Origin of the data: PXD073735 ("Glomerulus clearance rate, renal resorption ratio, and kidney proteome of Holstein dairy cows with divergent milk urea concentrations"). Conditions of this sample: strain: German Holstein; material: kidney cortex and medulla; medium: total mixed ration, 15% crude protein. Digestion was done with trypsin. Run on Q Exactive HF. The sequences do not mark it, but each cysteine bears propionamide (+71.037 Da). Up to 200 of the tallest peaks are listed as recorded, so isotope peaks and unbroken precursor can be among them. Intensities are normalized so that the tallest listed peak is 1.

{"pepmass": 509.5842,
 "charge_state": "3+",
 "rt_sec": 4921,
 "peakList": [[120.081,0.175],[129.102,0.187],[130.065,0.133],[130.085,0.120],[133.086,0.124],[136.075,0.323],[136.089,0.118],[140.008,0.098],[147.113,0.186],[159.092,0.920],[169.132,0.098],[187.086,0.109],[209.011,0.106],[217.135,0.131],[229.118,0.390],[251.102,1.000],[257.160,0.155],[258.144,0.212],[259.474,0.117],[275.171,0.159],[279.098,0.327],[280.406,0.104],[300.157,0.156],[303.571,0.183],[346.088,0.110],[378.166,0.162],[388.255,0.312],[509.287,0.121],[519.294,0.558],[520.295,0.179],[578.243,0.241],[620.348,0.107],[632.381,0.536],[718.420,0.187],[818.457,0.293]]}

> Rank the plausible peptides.
DYVEAMWLMLQK
Estimated probability: 99%

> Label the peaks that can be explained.
147.113 y1, 275.171 y2, 388.255 y3, 519.294 y4, 632.381 y5, 818.457 y6, 279.098 b2, 378.166 b3, 578.243 b5, 129.102 y1-H2O, 130.085 y1-NH3, 257.160 y2-H2O, 258.144 y2-NH3, 251.102 a2, 229.118 int(VE), 300.157 int(VEA), 136.075 imm. Y, 159.092 imm. W, 520.295 y4 M+1

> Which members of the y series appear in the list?
y1, y2, y3, y4, y5 and y6.

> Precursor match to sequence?
Since the calculated m/z is 509.5842, the error works out to -0.1 ppm.

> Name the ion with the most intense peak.
Ion a2 is the peak at m/z 251.102: the first 2 residues (DY), charge 1+, minus CO.